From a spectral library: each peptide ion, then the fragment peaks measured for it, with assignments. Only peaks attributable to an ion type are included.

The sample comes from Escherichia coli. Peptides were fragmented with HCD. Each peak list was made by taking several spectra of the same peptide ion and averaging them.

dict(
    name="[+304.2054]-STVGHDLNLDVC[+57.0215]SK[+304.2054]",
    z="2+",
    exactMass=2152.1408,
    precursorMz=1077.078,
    ions=[
    (901.467, 1.000, "b6"),
    (1356.704, 0.697, "b10"),
    (493.291, 0.654, "b2"),
    (797.448, 0.653, "y4"),
    (392.243, 0.647, "b1"),
    (592.360, 0.615, "b3"),
    (698.378, 0.600, "y3"),
    (649.381, 0.512, "b4"),
    (786.437, 0.459, "b5"),
    (451.315, 0.454, "y1"),
    (678.858, 0.454, "b10^2"),
    (538.349, 0.427, "y2"),
    (305.210, 0.425, "intact tag"),
    (475.277, 0.403, "b2-H2O"),
    (1128.592, 0.395, "b8"),
    (912.472, 0.370, "y5"),
    (1252.692, 0.321, "y8"),
    (1068.567, 0.315, "precursor-NH3^2"),
    (1561.810, 0.313, "y11"),
    (574.351, 0.299, "b3-H2O"),
    (564.367, 0.283, "a3"),
    (1014.562, 0.271, "b7"),
    (1367.710, 0.263, "y9"),
    (1139.608, 0.256, "y7"),
    (758.449, 0.240, "a5"),
    (1455.793, 0.224, "b11"),
    (110.072, 0.224, "imm H"),
    (1241.668, 0.204, "b9"),
    (564.804, 0.194, "b8^2"),
    (1025.562, 0.189, "y6"),
    (1068.068, 0.166, "precursor-H2O^2"),
    (621.344, 0.158, "b9^2"),
    (465.297, 0.152, "a2"),
    (1456.773, 0.145, "b11 iso1"),
    (1761.889, 0.134, "y13"),
    (728.394, 0.132, "b11^2"),
    (157.098, 0.120, "internal VG"),
    (310.117, 0.067, "internal GHD"),
    (1544.771, 0.064, "y11-NH3"),
    (670.348, 0.062, "b10-NH3^2"),
    (1702.847, 0.062, "b13"),
    (808.411, 0.062, "b12^2"),
    (986.567, 0.058, "a7"),
    (883.459, 0.056, "b6-H2O"),
    (343.161, 0.056, "internal DLN"),
    (1660.852, 0.056, "y12"),
    (228.136, 0.054, "internal LN")
]
)
P(correct): 99%

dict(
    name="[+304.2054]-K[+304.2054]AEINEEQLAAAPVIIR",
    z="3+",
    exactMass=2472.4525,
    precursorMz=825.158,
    ions=[
    (810.523, 1.000, "y8"),
    (775.935, 0.800, "b8^2"),
    (469.299, 0.747, "b3^2"),
    (739.486, 0.634, "y7"),
    (711.906, 0.579, "b7^2"),
    (175.120, 0.528, "y1"),
    (923.607, 0.496, "y9"),
    (597.411, 0.484, "y5"),
    (647.384, 0.430, "b6^2"),
    (582.863, 0.420, "b5^2"),
    (668.449, 0.365, "y6"),
    (369.258, 0.359, "b1^2"),
    (1051.668, 0.313, "y10"),
    (197.129, 0.250, "internal PV"),
    (525.841, 0.217, "b4^2"),
    (832.481, 0.214, "b9^2"),
    (305.210, 0.211, "intact tag"),
    (404.777, 0.205, "b2^2"),
    (1180.711, 0.174, "y11"),
    (1423.802, 0.153, "y13"),
    (310.214, 0.152, "internal PVI"),
    (101.072, 0.148, "imm Q"),
    (737.513, 0.148, "b1"),
    (867.997, 0.142, "b10^2"),
    (169.134, 0.141, "internal PV-CO"),
    (819.487, 0.133, "precursor-NH3^3"),
    (767.424, 0.121, "b8-NH3^2"),
    (937.594, 0.119, "b3"),
    (1085.139, 0.115, "b15-NH3^2"),
    (580.383, 0.107, "y5-NH3"),
    (1164.712, 0.094, "b5"),
    (1736.954, 0.091, "y16"),
    (102.056, 0.089, "imm E"),
    (1309.755, 0.087, "y12"),
    (1034.648, 0.086, "y10-NH3"),
    (271.178, 0.083, "y2-NH3"),
    (903.516, 0.079, "b11^2"),
    (384.263, 0.078, "y3-NH3"),
    (288.204, 0.077, "y2"),
    (401.288, 0.073, "y3"),
    (268.167, 0.068, "internal APV"),
    (244.094, 0.067, "internal NE"),
    (1422.807, 0.065, "b7"),
    (1050.685, 0.063, "b4"),
    (1536.887, 0.061, "y14"),
    (158.093, 0.058, "y1-NH3"),
    (258.110, 0.057, "internal EQ"),
    (766.932, 0.057, "b8-H2O^2"),
    (1163.695, 0.056, "y11-NH3"),
    (299.209, 0.055, "y5^2"),
    (339.205, 0.052, "internal AAPV")
]
)
P(correct): 99%